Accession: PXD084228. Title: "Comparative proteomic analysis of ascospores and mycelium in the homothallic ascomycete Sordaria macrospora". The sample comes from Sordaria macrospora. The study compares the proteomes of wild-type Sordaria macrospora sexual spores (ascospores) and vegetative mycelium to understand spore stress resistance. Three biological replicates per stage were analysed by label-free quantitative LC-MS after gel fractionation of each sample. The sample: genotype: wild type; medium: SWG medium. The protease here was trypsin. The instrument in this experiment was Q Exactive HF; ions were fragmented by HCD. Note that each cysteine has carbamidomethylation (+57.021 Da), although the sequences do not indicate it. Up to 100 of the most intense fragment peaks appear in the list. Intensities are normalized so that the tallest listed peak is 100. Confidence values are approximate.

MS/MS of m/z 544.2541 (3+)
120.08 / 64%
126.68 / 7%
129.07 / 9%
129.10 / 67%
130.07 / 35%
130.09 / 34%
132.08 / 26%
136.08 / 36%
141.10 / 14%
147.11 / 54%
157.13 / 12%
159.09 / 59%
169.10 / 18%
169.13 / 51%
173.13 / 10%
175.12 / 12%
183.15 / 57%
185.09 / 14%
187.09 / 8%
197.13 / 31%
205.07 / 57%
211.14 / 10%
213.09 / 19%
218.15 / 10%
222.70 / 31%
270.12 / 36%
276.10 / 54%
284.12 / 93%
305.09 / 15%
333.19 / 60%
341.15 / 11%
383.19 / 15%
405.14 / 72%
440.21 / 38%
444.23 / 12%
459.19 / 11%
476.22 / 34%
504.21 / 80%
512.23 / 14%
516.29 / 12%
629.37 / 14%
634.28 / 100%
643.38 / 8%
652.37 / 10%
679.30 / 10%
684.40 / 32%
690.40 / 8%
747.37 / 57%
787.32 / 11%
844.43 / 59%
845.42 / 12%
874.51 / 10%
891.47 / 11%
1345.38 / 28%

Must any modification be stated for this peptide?
Yes, list oxidation on M1.

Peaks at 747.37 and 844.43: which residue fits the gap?
A gap of 97.06 fits proline (P), residue mass 97.05.

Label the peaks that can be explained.
634.28 = y_5; 284.12 = internal PAD; 504.21 = b_5; 405.14 = b_4; 129.10 = y_1-18; 333.19 = y_2; 159.09 = immonium W; 844.43 = y_7; 205.07 = b_2; 747.37 = y_6; 183.15 = internal PL-28; 147.11 = y_1; 276.10 = b_3; 169.13 = internal VP-28; 440.21 = b_5-64; 476.22 = a_5; 130.09 = y_1-17; 197.13 = internal VP; 213.09 = internal DP; 169.10 = internal PA; 383.19 = internal VPAD; 141.10 = internal PA-28; 185.09 = internal DP-28; 444.23 = y_3-18; 787.32 = b_8; 341.15 = b_4-64; 211.14 = internal PL; 129.07 = internal GA

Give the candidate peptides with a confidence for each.
M(ox)GAEVPADPLGDEWK
Chance of being right: 0.99
Could also be: none in contention

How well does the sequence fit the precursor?
Since the calculated m/z is 544.2521, the error works out to +3.7 ppm.